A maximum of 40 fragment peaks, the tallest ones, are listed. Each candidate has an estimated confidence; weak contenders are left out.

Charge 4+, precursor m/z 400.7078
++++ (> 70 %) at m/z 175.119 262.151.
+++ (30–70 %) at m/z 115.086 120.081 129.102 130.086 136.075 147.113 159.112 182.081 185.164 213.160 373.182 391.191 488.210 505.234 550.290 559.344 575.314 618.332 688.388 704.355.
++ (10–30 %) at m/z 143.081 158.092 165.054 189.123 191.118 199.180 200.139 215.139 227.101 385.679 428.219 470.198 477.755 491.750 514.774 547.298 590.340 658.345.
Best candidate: VLHDKYPELNESR (0.99)
Mods: none
Calculated mass: 1598.8053 Da
Intensity explained: 44%
Cleavages seen: 6 of 12
Source protein: Elongation factor Tu (tuf, A0A9R0NR97)
Position in protein: 35-47
Precursor neutral mass: 1598.802 Da
Fragment ions: 175.119 y1+, 262.151 y2+, 391.191 y3+, 505.234 y4+, 618.332 y5+, 213.160 b2+, 491.750 b8++, 158.092 y1-NH3+, 373.182 y3-H2O+, 488.210 y4-NH3+, 704.355 b12-H2O++, 185.164 a2+, 227.101 internal PE, 136.075 imm Y

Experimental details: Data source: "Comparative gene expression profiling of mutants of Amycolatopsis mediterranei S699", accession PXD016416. The sample was prepared from Amycolatopsis mediterranei S699. Sample details: material: cells. The peptides result from digestion with trypsin. Spectrometer: Q Exactive.